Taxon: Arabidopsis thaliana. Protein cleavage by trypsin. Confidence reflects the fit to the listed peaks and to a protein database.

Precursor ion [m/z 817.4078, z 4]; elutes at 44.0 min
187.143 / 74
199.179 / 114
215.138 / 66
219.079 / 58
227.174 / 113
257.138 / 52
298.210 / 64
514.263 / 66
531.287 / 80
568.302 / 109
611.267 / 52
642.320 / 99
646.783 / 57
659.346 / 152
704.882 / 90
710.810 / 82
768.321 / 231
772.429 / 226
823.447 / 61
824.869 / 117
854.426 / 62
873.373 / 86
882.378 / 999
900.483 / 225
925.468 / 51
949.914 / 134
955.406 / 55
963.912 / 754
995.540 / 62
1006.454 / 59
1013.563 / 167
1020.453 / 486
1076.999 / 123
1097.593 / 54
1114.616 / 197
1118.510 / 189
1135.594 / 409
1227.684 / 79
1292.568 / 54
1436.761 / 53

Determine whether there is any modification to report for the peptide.
None to report.

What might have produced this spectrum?
DMLSHSHIGDQAQDLDYLITLQLQQQQK - 99%

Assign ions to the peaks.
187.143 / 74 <internal-IT-CO>
199.179 / 114 <internal-LI-CO>
215.138 / 66 <internal-IT>
219.079 / 58 <a2>
227.174 / 113 <internal-LI>
257.138 / 52 <n/a>
298.210 / 64 <n/a>
514.263 / 66 <y4-NH3>
531.287 / 80 <y4>
568.302 / 109 <n/a>
611.267 / 52 <b11(2+)>
642.320 / 99 <y5-NH3>
646.783 / 57 <b12(2+)>
659.346 / 152 <y5>
704.882 / 90 <n/a>
710.810 / 82 <b13(2+)>
768.321 / 231 <b14(2+)>
772.429 / 226 <y6>
823.447 / 61 <n/a>
824.869 / 117 <b15(2+)>
854.426 / 62 <n/a>
873.373 / 86 <b16-H2O(2+)>
882.378 / 999 <b16(2+)>
900.483 / 225 <y7>
925.468 / 51 <n/a>
949.914 / 134 <n/a>
955.406 / 55 <b17-NH3(2+)>
963.912 / 754 <b17(2+)>
995.540 / 62 <n/a>
1006.454 / 59 <n/a>
1013.563 / 167 <y8>
1020.453 / 486 <b18(2+)>
1076.999 / 123 <b19(2+)>
1097.593 / 54 <y9-NH3>
1114.616 / 197 <y9>
1118.510 / 189 <b20-H2O(2+)>
1135.594 / 409 <n/a>
1227.684 / 79 <y10>
1292.568 / 54 <b12>
1436.761 / 53 <n/a>

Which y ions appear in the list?
y4, y5, y6, y7, y8, y9 and y10.